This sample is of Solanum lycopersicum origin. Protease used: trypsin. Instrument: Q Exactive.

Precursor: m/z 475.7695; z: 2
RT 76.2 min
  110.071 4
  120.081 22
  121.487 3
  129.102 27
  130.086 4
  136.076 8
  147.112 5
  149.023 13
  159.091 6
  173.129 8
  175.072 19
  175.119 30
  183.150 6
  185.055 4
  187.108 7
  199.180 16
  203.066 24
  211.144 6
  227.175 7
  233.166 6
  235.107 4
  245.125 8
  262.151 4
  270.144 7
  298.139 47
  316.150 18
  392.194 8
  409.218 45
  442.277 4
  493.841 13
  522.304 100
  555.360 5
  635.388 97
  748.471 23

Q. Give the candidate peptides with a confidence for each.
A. DSLLLFSR [99%]

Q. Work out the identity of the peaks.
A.
mz,ion
175.119,y1
262.151,y2
409.218,y3
522.304,y4
635.388,y5
748.471,y6
203.066,b2
316.150,b3
245.125,y2-NH3
392.194,y3-NH3
185.055,b2-H2O
298.139,b3-H2O
175.072,a2
199.180,internal LL-CO
227.175,internal LL
235.107,internal FS
120.081,Imm-F

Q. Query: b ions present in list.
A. b2 and b3.